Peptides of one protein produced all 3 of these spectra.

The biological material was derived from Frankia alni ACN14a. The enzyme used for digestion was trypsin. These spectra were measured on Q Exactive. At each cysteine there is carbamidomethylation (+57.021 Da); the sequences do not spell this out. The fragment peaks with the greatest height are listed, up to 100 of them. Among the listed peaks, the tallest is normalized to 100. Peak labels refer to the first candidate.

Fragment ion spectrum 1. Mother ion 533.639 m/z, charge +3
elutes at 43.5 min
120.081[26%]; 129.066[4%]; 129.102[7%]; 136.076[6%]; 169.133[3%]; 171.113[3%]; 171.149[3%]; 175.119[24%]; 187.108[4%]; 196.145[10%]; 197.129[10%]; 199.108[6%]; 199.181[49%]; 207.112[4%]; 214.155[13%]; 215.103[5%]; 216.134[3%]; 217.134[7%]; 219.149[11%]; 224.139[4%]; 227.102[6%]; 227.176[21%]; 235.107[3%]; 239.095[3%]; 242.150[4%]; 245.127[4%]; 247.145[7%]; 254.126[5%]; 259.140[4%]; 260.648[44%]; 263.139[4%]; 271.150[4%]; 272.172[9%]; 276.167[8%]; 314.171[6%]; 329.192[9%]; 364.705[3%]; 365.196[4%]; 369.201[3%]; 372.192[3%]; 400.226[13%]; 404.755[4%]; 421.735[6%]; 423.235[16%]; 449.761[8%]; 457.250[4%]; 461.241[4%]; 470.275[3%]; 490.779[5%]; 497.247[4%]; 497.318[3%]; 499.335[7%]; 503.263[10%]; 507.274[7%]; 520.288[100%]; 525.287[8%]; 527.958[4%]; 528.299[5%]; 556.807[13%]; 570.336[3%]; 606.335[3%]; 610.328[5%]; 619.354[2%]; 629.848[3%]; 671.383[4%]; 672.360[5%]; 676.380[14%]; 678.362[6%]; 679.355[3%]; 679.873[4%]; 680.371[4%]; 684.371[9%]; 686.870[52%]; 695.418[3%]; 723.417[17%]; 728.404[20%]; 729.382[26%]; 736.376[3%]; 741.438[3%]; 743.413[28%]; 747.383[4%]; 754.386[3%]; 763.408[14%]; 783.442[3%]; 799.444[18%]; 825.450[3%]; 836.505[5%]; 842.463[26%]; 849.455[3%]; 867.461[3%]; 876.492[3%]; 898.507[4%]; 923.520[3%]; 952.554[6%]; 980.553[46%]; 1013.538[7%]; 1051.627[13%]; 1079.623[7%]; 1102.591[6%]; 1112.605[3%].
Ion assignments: y1+ 175.119, y2+ 276.167, y3+ 423.235, y4+ 520.288, y4++ 260.648, y5+ 619.354, y6+ 676.380, y7+ 763.408, y8+ 876.492, y10+ 1102.591, y11++ 629.848, y12++ 686.870, y13++ 743.413, b2+ 227.176, b4+ 497.318, b6+ 723.417, b7+ 836.505, b8+ 923.520, b9+ 980.553, b9++ 490.779, b10+ 1079.623, y2-NH3+ 259.140, y12-NH3++ 678.362, a2+ 199.181, a6+ 695.418, a9+ 952.554, a10+ 1051.627, prec-NH3+++ 527.958, internal-VP-CO 169.133, internal-VP 197.129, internal-PE-CO 199.108, internal-PF-CO 217.134, internal-PE 227.102, internal-PF 245.127, internal-NR 271.150, internal-NRPE 497.247, Imm-F 120.081
Proposed sequence: LLNRPELSGVPFTR
Match confidence: 0.99
Competing matches: none in contention

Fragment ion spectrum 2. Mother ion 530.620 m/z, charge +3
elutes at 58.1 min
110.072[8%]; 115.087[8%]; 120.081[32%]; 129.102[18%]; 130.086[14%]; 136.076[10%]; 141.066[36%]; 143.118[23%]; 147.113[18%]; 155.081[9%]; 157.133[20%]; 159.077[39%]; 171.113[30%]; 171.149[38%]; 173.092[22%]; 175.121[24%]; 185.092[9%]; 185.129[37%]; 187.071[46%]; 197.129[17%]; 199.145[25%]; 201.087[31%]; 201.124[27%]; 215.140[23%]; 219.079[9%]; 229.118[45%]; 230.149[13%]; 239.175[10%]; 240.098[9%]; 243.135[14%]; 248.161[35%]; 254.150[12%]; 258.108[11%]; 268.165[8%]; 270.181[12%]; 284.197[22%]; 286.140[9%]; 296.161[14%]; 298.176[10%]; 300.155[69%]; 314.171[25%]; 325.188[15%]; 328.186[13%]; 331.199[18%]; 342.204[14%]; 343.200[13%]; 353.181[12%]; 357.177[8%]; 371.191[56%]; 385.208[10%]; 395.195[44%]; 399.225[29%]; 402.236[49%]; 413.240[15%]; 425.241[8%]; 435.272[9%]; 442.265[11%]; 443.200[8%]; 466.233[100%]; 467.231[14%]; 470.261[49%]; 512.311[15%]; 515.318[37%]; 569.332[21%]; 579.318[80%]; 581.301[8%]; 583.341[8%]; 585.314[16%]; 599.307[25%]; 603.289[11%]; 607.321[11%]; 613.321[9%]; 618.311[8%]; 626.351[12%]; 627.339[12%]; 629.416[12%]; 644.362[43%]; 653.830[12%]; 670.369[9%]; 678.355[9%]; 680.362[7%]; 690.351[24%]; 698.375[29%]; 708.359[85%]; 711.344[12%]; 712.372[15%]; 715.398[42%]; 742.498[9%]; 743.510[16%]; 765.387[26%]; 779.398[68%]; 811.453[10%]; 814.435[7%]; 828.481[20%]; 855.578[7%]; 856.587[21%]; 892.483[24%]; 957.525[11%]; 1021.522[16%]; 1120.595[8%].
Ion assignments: y1+ 147.113, y2+ 248.161, y3+ 395.195, y4+ 466.233, y5+ 579.318, y6+ 708.359, y7+ 779.398, y8+ 892.483, y9+ 1021.522, y10+ 1120.595, b2+ 187.071, b3+ 300.155, b4+ 371.191, b5+ 470.261, b6+ 569.332, b7+ 698.375, b8+ 811.453, y1-H2O+ 129.102, y1-NH3+ 130.086, y2-H2O+ 230.149, y3-CH4SO+ 331.199, y4-CH4SO+ 402.236, y5-CH4SO+ 515.318, y6-CH4SO+ 644.362, y6-H2O+ 690.351, y7-CH4SO+ 715.398, y8-CH4SO+ 828.481, y9-CH4SO+ 957.525, b4-H2O+ 353.181, b7-H2O+ 680.362, a2+ 159.077, a4+ 343.200, a5+ 442.265, internal-AVV 270.181, internal-LAV 284.197, internal-ELA-H2O 296.161, internal-ELA 314.171, internal-VVE 328.186, internal-VEL 342.204, internal-AELA 385.208, internal-DLAV 399.225, internal-VELA 413.240
Proposed sequence: ADLAVVELAELAM(ox)TK
Match confidence: 0.99
Competing matches: none in contention

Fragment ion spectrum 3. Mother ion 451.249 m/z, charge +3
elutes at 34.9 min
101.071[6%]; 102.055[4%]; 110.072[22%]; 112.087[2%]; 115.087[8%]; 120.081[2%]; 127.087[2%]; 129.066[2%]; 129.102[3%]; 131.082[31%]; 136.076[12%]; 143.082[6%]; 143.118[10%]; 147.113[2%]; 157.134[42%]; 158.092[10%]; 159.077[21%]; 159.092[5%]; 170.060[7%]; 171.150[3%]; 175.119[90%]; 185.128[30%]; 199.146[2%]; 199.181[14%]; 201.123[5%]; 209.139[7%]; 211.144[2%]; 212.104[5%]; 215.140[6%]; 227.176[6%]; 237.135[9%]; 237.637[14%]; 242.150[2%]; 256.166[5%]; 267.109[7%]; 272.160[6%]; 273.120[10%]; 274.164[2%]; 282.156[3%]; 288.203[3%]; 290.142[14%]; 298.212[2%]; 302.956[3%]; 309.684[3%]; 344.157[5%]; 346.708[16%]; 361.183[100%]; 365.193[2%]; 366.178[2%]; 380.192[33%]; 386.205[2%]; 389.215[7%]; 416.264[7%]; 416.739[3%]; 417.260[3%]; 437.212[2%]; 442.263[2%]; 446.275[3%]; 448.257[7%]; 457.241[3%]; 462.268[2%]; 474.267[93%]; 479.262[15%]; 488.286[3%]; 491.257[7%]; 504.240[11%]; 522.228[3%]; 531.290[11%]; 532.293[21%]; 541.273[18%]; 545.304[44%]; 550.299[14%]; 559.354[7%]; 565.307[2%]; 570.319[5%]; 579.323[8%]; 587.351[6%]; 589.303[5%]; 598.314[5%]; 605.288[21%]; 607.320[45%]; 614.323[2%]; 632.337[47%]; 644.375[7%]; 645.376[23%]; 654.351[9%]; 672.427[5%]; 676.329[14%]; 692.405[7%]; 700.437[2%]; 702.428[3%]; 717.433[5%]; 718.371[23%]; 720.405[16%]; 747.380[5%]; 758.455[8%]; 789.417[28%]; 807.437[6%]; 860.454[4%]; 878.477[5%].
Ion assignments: y1+ 175.119, y2+ 290.142, y3+ 361.183, y4+ 474.267, y4++ 237.637, y5+ 545.304, y6+ 632.337, b3+ 380.192, b4+ 479.262, b5+ 550.299, b6+ 607.320, b7+ 720.405, b8+ 807.437, b9+ 878.477, y1-NH3+ 158.092, y2-NH3+ 273.120, y3-NH3+ 344.157, y4-NH3+ 457.241, y6-H2O+ 614.323, b5-H2O+ 532.293, a2+ 215.140, a6+ 579.323, a7+ 692.405, internal-AG-CO 101.071, internal-AG 129.066, internal-SA-CO 131.082, internal-AL-CO 157.134, internal-SA 159.077, internal-AL 185.128, internal-IS 201.123, internal-HV-CO 209.139, internal-HV 237.135, internal-AGI 242.150, internal-ALA 256.166, internal-EH 267.109, internal-ISA 272.160, internal-HVAG 365.193, internal-EHV 366.178, internal-EHVA 437.212, Imm-E 102.055, Imm-H 110.072, Imm-R-NH3 112.087
Proposed sequence: LEHVAGISALADR
Match confidence: 0.99
Competing matches: none in contention

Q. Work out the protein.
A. Uncharacterized protein (FRAAL1240, Q0RRB9).

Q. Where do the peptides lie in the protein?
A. ADLAVVELAELAMTK (124-138), LLNRPELSGVPFTR (159-172), LEHVAGISALADR (386-398).

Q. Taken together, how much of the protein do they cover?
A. 5% of the sequence (42 out of 862 residues).